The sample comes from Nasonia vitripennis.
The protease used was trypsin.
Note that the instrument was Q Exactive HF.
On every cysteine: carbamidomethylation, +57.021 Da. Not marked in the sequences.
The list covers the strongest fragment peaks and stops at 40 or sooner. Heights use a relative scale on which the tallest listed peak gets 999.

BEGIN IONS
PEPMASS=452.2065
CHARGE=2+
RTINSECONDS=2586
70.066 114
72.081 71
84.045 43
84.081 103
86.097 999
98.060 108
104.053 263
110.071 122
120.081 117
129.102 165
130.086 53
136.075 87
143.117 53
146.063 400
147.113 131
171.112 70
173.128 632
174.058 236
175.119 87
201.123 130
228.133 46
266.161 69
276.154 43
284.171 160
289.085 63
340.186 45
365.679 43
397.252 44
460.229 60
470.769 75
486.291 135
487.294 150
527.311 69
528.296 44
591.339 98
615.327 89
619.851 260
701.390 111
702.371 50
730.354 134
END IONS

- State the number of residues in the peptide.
  It contains 7 residues.

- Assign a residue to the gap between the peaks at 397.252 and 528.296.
  A gap of 131.044 fits methionine (M), residue mass 131.040.

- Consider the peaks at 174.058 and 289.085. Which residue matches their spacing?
  It works out to 115.027, which fits aspartate (D) (residue mass 115.027).

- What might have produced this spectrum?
  [Acetyl]-MDSMIHK, probability 99%

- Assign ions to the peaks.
  84.081: imm K-NH3 | 86.097: imm L/I | 104.053: imm M | 110.071: imm H | 129.102: y1-H2O | 130.086: y1-NH3 | 146.063: a1 | 147.113: y1 | 174.058: b1 | 266.161: y2-H2O | 284.171: y2 | 289.085: b2 | 365.679: y6++ | 397.252: y3 | 528.296: y4 | 615.327: y5 | 730.354: y6

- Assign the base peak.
  That peak, m/z 86.097, is imm L/I: the immonium ion of leucine or isoleucine.